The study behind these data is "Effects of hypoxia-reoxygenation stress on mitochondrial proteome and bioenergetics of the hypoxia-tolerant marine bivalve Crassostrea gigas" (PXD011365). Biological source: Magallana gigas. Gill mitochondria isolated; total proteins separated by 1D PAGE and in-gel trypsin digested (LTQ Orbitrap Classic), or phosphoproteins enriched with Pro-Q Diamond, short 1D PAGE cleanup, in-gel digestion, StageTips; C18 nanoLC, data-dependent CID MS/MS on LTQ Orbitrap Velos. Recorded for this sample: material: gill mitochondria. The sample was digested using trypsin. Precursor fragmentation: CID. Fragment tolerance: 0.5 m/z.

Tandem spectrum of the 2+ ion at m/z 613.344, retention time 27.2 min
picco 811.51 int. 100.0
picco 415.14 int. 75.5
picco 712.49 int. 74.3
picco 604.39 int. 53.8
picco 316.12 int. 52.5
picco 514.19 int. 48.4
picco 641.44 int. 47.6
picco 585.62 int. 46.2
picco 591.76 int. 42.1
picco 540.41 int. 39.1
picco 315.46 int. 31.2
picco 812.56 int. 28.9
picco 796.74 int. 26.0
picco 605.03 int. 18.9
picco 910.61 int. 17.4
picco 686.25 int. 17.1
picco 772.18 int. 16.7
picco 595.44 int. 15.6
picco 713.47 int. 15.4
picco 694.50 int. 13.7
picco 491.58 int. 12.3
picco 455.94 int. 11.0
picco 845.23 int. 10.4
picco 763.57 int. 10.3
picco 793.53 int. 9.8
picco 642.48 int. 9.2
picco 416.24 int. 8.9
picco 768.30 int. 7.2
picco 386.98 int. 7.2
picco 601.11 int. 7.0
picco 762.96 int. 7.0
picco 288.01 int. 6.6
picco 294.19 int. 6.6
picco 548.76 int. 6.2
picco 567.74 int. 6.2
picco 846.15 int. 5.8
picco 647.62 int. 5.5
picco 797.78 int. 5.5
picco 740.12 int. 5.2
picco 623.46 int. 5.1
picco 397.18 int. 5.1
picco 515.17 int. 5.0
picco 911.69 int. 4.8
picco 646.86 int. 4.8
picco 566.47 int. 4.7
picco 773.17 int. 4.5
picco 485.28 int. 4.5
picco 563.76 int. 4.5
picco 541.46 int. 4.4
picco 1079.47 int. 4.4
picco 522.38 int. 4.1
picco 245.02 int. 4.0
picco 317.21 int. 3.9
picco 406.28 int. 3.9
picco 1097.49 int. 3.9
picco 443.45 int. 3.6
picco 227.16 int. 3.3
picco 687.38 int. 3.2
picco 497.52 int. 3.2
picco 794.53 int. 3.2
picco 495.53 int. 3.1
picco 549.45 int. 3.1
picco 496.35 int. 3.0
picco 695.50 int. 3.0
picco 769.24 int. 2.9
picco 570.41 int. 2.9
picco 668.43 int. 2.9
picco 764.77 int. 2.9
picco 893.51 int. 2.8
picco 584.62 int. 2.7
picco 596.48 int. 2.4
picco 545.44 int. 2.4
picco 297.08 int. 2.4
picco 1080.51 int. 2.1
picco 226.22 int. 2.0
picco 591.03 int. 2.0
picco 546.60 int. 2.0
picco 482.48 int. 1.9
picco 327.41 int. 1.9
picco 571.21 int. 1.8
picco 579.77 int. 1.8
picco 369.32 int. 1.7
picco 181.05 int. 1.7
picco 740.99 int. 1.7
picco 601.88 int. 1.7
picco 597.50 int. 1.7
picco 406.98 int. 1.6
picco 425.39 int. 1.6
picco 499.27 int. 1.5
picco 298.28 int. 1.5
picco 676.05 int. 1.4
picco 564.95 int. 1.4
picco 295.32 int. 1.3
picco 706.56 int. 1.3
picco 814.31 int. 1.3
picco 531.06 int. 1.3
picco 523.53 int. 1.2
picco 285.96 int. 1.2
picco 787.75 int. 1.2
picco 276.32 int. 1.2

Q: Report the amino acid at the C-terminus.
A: K = lysine.

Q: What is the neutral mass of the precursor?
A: It comes to 1224.673 Da, via (m/z − 1.00728) × 2.

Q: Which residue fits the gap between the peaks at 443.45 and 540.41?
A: Subtraction gives 96.96, which matches the residue mass of proline (P) (97.05).

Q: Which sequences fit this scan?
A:
1. [+42.0106]-SDAVVATPKPAK (99%)

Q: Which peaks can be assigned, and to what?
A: 227.16: b(2)-H2O+; 245.02: b(2)+; 316.12: b(3)+; 397.18: b(4)-H2O+; 406.28: y(8)++; 415.14: b(4)+; 416.24: b(4)+ iso1; 443.45: y(4)+; 455.94: y(9)++; 491.58: y(10)++; 514.19: b(5)+; 515.17: b(5)+ iso1; 522.38: y(5)-H2O+; 523.53: y(5)-H2O+ iso1; 540.41: y(5)+; 541.46: y(5)+ iso1; 604.39: precursor-H2O++; 623.46: y(6)-H2O+; 641.44: y(6)+; 642.48: y(6)+ iso1; 668.43: b(7)-H2O+; 686.25: b(7)+; 687.38: b(7)+ iso1; 694.50: y(7)-H2O+; 712.49: y(7)+; 713.47: y(7)+ iso1; 793.53: y(8)-H2O+; 811.51: y(8)+; 812.56: y(8)+ iso1; 910.61: y(9)+; 911.69: y(9)+ iso1

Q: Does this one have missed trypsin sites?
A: None.